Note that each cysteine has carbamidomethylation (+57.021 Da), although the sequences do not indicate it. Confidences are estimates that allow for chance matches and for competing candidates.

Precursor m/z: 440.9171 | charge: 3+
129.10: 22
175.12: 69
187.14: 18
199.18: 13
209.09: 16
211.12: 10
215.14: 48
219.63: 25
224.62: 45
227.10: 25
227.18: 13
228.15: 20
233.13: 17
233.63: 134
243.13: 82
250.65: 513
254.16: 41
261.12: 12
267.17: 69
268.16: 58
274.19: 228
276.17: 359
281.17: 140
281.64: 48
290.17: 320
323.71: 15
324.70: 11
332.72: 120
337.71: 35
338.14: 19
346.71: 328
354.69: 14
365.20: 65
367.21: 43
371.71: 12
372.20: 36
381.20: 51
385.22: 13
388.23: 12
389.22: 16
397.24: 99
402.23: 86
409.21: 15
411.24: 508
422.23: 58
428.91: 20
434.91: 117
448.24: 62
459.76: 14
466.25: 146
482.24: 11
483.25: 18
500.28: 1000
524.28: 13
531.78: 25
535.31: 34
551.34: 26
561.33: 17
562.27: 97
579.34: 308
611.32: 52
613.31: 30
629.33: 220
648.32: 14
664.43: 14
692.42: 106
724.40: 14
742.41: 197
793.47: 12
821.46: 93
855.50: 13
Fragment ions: 175.12 = y1; 274.19 = y2; 500.28 = y4; 250.65 = y4²⁺; 629.33 = y5; 742.41 = y6; 371.71 = y6²⁺; 855.50 = y7; 228.15 = b2; 365.20 = b3; 466.25 = b4; 233.63 = b4²⁺; 579.34 = b5; 290.17 = b5²⁺; 692.42 = b6; 346.71 = b6²⁺; 821.46 = b7; 411.24 = b7²⁺; 459.76 = b8²⁺; 524.28 = b9²⁺; 385.22 = y3-H2O; 483.25 = y4-NH3; 611.32 = y5-H2O; 724.40 = y6-H2O; 211.12 = b2-NH3; 448.24 = b4-H2O; 224.62 = b4-H2O²⁺; 561.33 = b5-H2O; 281.17 = b5-H2O²⁺; 337.71 = b6-H2O²⁺; 402.23 = b7-H2O²⁺; 551.34 = a5; 664.43 = a6; 793.47 = a7; 434.91 = precursor-H2O³⁺; 187.14 = int. TL-CO; 199.18 = int. LL-CO; 209.09 = int. EP-H2O; 215.14 = int. TL; 227.10 = int. EP; 227.18 = int. LL; 243.13 = int. LE
Rank 1: ARHTLLEPEVR
Assignment confidence: almost certain
Mods: none
Calculated mass: 1319.7310 Da
Error: -1.1 ppm
Measured neutral mass: 1319.729 Da

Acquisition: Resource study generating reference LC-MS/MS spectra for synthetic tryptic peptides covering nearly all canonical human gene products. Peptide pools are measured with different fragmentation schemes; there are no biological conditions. Conditions of this sample: run type: standard. The experiment used HCD for fragmentation. These are synthetic peptides, not a digest.